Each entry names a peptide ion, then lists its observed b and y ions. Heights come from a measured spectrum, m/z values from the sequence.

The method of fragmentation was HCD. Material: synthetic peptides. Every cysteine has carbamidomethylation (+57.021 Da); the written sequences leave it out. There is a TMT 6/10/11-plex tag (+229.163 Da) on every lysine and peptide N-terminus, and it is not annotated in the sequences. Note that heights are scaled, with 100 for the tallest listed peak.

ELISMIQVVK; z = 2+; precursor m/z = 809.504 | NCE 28
359.213	38	b1+
376.276	100	y1+
472.297	57	b2+
475.344	46	y2+
574.413	18	y3+
585.381	65	b3+
672.413	33	b4+
702.471	50	y4+
803.453	54	b5+
815.555	50	y5+
916.538	40	b6+
946.596	30	y6+
1033.628	58	y7+
1044.596	28	b7+
1143.665	29	b8+
1146.712	29	y8+
1242.733	23	b9+
1259.796	21	y9+

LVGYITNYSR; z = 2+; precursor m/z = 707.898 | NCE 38
175.119	48	y1+
262.151	8	y2+
343.254	100	b1+
425.214	8	y3+
442.323	38	b2+
499.344	31	b3+
539.257	8	y4+
640.305	11	y5+
662.407	68	b4+
753.389	11	y6+
775.492	33	b5+
876.539	14	b6+
916.452	10	y7+
973.474	44	y8+
990.582	23	b7+
1072.542	51	y9+
1153.646	4	b8+

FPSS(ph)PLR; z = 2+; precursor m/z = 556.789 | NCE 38
175.119	90	y1+
288.203	3	y2+
377.239	100	b1+
385.256	97	y3+
474.291	6	b2+
561.323	8	b3+
736.339	3	y6+

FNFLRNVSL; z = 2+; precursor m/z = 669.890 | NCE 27
132.102	5	y1+
219.134	50	y2+
318.202	5	y3+
377.239	55	b1+
454.271	64	b5++
491.282	23	b2+
511.293	36	b6++
560.827	100	b7++
588.346	14	y5+
604.343	100	b8++
638.350	36	b3+
701.430	18	y6+
751.434	23	b4+
848.499	14	y7+
962.542	32	y8+

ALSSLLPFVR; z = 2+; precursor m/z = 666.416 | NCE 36
175.119	43	y1+
274.187	4	y2+
301.207	32	b1+
316.200	2	y5++
414.291	19	b2+
421.256	1	y3+
518.309	21	y4+
588.355	33	b4+
631.393	9	y5+
701.440	79	b5+
744.477	7	y6+
814.524	100	b6+
831.509	14	y7+
911.576	2	b7+
918.541	35	y8+
1031.625	40	y9+
1058.645	14	b8+
1157.713	9	b9+

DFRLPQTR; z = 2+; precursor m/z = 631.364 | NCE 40
175.119	44	y1+
251.143	1	y4++
276.167	5	y2+
345.197	26	b1+
381.229	2	b4++
385.735	3	y6++
404.225	3	y3+
459.269	100	y7++
492.266	5	b2+
493.785	3	b6++
501.278	28	y4+
544.309	5	b7++
614.362	22	y5+
648.367	8	b3+
761.451	15	b4+
858.503	7	b5+
917.532	8	y7+
986.562	2	b6+

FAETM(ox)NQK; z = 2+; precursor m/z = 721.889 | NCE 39
376.276	66	y1+
377.239	100	b1+
448.276	76	b2+
504.334	31	y2+
577.318	75	b3+
618.377	40	y3+
678.366	41	b4+
765.413	3	y4+
825.401	3	b5+
866.460	4	y5+
939.444	2	b6+
995.503	2	y6+
1066.540	5	y7+

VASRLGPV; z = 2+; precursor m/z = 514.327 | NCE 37
215.139	100	y2+
272.160	34	y3+
322.208	40	b4++
329.239	31	b1+
378.750	3	b5++
385.245	4	y4+
400.276	17	b2+
407.261	14	b6++
455.787	11	b7++
487.308	9	b3+
541.346	3	y5+
628.378	9	y6+
643.409	3	b4+
699.415	51	y7+
813.514	2	b6+

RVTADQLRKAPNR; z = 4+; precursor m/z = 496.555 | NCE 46
175.119	86	y1+
193.639	15	b1++
229.130	6	y4++
289.162	3	y2+
293.697	3	b3++
361.903	3	y7+++
386.215	37	y3+
386.271	12	b1+
386.729	100	b5++
404.589	67	y8+++
407.758	24	y5++
450.759	18	b6++
457.252	28	y4+
485.809	8	y6++
507.301	6	b7++
509.656	3	b9+++
533.316	9	y12+++
565.686	4	b11+++
585.351	14	b8++
603.700	36	b12+++
606.380	11	y8++
657.424	11	b4+
663.894	6	y9++
699.412	4	y10++
749.936	10	y11++
772.451	46	b5+
799.470	7	y12++
900.510	5	b6+